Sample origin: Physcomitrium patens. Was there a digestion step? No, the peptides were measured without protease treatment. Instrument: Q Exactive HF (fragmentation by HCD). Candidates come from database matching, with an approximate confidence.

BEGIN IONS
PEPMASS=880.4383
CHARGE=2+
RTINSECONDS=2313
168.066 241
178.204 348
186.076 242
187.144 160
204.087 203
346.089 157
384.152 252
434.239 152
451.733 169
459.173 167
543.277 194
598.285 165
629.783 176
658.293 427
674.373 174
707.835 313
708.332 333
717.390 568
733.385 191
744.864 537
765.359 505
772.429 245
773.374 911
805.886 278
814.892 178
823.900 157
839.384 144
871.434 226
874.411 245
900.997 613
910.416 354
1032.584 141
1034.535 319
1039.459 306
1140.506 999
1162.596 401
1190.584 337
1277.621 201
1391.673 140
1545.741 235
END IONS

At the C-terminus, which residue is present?
L/I, that is, leucine or isoleucine.

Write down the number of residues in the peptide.
Number of residues: 19.

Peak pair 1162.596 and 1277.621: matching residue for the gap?
The difference is 115.025, which corresponds to aspartate (D), residue mass 115.027.

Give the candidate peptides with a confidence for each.
1. LTGPGGDGASTTAKEADVL - 99%

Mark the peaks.
187.144	a2
384.152	int. PGGDG
598.285	b7
674.373	y6
708.332	b9-H2O
744.864	y16²⁺
765.359	b17²⁺
773.374	y17²⁺
805.886	b18-H2O²⁺
814.892	b18²⁺
823.900	y18²⁺
871.434	parent-H2O²⁺
1034.535	y10
1162.596	y12
1277.621	y13
1391.673	y15
1545.741	y17